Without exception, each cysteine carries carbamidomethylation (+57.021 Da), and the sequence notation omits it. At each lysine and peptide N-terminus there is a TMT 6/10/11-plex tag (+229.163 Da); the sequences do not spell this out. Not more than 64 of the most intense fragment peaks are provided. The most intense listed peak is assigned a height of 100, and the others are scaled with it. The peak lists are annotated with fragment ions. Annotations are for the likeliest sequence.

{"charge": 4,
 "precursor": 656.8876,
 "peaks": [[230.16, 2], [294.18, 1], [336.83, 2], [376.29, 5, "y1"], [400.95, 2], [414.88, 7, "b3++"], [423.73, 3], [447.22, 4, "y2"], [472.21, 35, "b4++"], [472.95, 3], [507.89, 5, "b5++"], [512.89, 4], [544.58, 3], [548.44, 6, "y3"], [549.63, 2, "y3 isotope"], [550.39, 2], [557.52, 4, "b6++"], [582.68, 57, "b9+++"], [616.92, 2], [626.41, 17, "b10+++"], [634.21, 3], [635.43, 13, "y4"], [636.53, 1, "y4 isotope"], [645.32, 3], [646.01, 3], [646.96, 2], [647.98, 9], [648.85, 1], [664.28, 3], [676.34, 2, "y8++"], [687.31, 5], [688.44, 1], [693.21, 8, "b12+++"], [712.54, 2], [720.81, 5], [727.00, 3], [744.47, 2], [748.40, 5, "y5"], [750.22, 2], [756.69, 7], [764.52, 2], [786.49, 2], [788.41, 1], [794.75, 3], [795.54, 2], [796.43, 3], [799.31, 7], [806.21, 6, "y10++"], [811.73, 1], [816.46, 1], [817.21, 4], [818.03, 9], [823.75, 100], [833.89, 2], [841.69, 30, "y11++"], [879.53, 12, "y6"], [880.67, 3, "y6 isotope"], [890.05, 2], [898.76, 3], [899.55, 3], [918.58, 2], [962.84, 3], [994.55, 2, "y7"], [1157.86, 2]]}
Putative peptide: KLQDAVCKDMLSTAK (secure, 99%)
Modifications: only the fixed ones
Calculated monoisotopic mass: 2623.5213 Da
Error: +0.0 ppm
Matched intensity: 50%
Residues the ladder does not order: K1-Q3

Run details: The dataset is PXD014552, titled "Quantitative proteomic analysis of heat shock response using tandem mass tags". Species of origin: Saccharomyces cerevisiae. Experimental condition: run type: fraction series; method: TMT 2-plex, multinotch SPS-MS3, Orbitrap Fusion; fraction: super-fraction 4. Expect fragment mass errors of up to 0.5 m/z.